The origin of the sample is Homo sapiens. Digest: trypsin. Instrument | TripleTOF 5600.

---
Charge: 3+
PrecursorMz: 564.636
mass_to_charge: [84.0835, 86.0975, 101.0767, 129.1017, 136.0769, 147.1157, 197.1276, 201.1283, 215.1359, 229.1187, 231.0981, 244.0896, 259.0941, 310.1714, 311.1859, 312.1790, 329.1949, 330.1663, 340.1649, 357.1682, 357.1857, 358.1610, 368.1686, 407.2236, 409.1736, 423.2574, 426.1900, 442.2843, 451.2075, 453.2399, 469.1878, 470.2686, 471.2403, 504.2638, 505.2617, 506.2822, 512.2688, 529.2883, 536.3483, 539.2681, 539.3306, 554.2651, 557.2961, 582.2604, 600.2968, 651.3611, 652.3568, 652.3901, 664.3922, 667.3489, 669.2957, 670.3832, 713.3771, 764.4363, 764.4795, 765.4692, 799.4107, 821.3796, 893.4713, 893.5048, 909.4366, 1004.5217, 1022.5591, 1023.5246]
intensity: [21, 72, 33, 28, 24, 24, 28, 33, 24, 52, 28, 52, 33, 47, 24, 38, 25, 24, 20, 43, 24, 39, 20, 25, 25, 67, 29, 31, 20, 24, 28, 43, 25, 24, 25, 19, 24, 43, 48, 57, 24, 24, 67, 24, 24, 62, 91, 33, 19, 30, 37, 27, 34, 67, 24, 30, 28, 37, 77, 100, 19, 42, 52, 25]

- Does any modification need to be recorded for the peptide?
  None to report.

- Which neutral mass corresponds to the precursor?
  The neutral mass is 1690.886 Da, from (m/z − 1.00728) × 3.

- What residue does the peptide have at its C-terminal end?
  K, that is, lysine.

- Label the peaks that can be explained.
  147.1157 is y1 +K, 310.1714 is y2 +Y, 423.2574 is y3 +I, 536.3483 is y4 +I, 651.3611 is y5 +D, 893.5048 is y7 +EL, 1022.5591 is y8 +E, 229.1187 is b2 +ID, 357.1857 is b3 +Q, 470.2686 is b4 +I, 557.2961 is b5 +S, 670.3832 is b6 +I, 799.4107 is b7 +E, 129.1017 is y1-H2O, 1004.5217 is y8-H2O, 453.2399 is b4-NH3, 652.3568 is b6-H2O, 1023.5246 is b9-H2O, 201.1283 is a2, 330.1663 is int. SIE, 358.1610 is int. ELD, 86.0975 is immonium L/I, 136.0769 is immonium Y

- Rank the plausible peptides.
  IDQISIEELDIIYK (near certain)

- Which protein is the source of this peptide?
  Developmentally-regulated GTP-binding protein 1 (DRG1, Q9Y295), residues 250 to 263.